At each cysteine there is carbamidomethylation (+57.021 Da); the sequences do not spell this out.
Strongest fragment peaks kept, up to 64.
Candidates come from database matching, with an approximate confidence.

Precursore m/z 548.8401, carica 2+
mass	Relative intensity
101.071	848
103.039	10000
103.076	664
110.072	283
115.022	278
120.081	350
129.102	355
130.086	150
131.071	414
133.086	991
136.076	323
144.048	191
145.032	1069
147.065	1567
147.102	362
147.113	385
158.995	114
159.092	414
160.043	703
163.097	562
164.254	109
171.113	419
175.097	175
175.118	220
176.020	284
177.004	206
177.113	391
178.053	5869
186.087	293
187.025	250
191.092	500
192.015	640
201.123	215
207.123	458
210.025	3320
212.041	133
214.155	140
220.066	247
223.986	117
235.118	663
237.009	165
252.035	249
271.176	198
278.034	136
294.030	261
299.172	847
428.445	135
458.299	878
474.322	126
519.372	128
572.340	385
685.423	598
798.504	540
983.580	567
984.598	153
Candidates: {"IGQLLNPTLK": "highly likely, 90%"}
Modifications: none
Elemental formula: C50H89N13O14
Calculated monoisotopic mass: 1095.6652 Da
Error: +0.4 ppm
Bond coverage: 7 of 9
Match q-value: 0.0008
Neutral mass: 1095.666 Da
Order not shown by the fragments: P7-L9
Peak annotations: y4 = 458.299 | Imm-Q = 101.071 | b3 = 299.172 | y6 = 685.423 | y9 = 983.580 | y7 = 798.504 | b2 = 171.113 | y1 = 147.113 | y5 = 572.340 | y1-H2O = 129.102 | a3 = 271.176 | y1-NH3 = 130.086

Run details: The peptides result from digestion with trypsin. Tandem mass spectra were obtained on Orbitrap Fusion. Note that fragments of known charge are reported as if singly charged.